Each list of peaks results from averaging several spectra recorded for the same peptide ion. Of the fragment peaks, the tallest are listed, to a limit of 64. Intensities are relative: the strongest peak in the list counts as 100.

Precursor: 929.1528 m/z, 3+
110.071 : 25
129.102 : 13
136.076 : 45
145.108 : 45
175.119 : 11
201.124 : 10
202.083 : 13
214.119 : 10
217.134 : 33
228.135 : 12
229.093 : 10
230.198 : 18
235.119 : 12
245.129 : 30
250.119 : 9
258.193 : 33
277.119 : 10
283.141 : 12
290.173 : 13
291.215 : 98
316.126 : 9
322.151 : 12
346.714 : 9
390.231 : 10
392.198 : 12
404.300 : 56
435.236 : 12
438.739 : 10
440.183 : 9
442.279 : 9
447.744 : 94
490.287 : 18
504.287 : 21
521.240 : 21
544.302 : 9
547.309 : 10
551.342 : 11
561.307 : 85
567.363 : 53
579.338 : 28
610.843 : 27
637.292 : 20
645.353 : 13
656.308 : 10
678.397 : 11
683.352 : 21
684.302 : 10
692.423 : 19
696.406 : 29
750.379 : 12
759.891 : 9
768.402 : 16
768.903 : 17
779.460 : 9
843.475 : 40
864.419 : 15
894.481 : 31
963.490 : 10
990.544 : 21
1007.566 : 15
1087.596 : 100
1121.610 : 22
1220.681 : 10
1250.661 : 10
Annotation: 291.215: y1, 404.300: y2, 567.363: y3, 696.406: y4, 843.475: y5, 990.544: y6, 1087.596: y7, 544.302: y7++, 1250.661: y8, 258.193: b1, 442.279: b3, 579.338: b4, 290.173: b4++, 692.423: b5, 346.714: b5++, 779.460: b6, 390.231: b6++, 894.481: b7, 447.744: b7++, 1007.566: b8, 504.287: b8++, 1121.610: b9, 561.307: b9++, 1220.681: b10, 610.843: b10++, 768.402: b13++, 678.397: y4-H2O, 438.739: b7-H2O++, 645.353: b11-H2O++, 759.891: b13-NH3++, 963.490: b16-NH3++, 230.198: a1, 551.342: a4, 201.124: internal LS, 202.083: internal SN, 214.119: internal NV, 217.134: internal PF-CO, 228.135: internal IN, 229.093: internal NN, 245.129: internal PF, 277.119: internal FE, 316.126: internal SNN, 322.151: internal PSH, 392.198: internal PFF, 435.236: internal PSHL, 440.183: internal FEY, 521.240: internal PFFE, 637.292: internal PSHLSD, 684.302: internal PFFEY, 110.071: H immonium, 136.076: Y immonium, 145.108: intact tag, 768.903: b13++ iso1
Interpretation: [iTRAQ4plex]-IPSHLSDINVSNNYPFFEYLK[iTRAQ4plex]
How sure: 99%
Also possible: nothing close
PTMs: an iTRAQ 4-plex tag on the N-terminus and an iTRAQ 4-plex tag on K21 | Theoretical neutral mass: 2784.4367 Da | Share of listed intensity explained: 90% | Bond coverage: 17 of 20

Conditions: Sample origin: Plasmodium falciparum. Peptide fragmentation: HCD.